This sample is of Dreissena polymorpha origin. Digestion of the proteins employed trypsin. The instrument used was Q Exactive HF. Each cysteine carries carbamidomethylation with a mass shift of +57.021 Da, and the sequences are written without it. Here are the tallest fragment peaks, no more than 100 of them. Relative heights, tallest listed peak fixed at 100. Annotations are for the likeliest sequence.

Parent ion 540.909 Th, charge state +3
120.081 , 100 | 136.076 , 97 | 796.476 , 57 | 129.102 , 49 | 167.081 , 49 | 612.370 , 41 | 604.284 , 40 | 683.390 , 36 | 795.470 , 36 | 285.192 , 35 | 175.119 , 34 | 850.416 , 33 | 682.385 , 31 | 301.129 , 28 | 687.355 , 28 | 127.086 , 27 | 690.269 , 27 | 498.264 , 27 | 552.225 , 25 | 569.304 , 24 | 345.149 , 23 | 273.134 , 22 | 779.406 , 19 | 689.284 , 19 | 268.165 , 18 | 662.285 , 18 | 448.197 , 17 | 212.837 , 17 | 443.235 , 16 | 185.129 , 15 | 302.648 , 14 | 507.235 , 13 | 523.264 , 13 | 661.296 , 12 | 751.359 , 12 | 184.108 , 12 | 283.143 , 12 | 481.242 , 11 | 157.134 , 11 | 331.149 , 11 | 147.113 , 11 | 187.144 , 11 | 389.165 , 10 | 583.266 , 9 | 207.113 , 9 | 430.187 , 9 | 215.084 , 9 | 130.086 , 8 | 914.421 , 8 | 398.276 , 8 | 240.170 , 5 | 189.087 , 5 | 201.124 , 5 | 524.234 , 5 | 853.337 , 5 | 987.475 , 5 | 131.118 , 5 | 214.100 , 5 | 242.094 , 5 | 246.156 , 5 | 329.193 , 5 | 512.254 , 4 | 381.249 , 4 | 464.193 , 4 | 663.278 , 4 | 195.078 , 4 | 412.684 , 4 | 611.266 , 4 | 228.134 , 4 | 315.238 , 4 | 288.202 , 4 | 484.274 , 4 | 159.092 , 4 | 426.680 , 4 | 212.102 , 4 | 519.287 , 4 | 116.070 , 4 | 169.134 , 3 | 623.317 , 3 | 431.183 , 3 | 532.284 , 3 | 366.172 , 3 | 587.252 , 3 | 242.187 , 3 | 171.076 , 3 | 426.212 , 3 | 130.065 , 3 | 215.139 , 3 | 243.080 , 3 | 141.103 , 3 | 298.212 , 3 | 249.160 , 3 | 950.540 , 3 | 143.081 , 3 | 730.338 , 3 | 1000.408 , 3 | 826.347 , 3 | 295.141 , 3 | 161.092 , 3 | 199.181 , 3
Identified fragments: 175.12 -> y1 | 246.16 -> y2 | 507.24 -> y4 | 604.28 -> y5 | 302.65 -> y5++ | 751.36 -> y6 | 914.42 -> y7 | 329.19 -> y3-CH4SO | 443.24 -> y4-CH4SO | 687.36 -> y6-CH4SO | 850.42 -> y7-CH4SO | 987.48 -> y8-CH4SO | 242.09 -> b2-H2O | 243.08 -> b2-NH3 | 389.17 -> b3-H2O | 552.23 -> b4-H2O | 689.28 -> b5-H2O | 690.27 -> b5-NH3 | 345.15 -> b5-H2O++ | 853.34 -> b6-NH3 | 426.68 -> b6-H2O++ | 1000.41 -> b7-NH3 | 448.20 -> FYH internal | 464.19 -> YHY internal | 611.27 -> FYHY internal | 120.08 -> immonium F | 136.08 -> immonium Y
Putative IDs:
1. QMFYHYFPNM[Oxidation]AR (99%)
Theoretical neutral mass: 1619.7013 Da; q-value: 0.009; From protein: ATP synthase subunit d, mitochondrial (DPMN_025155, A0A9D4LQS5); Taxon: Dreissena polymorpha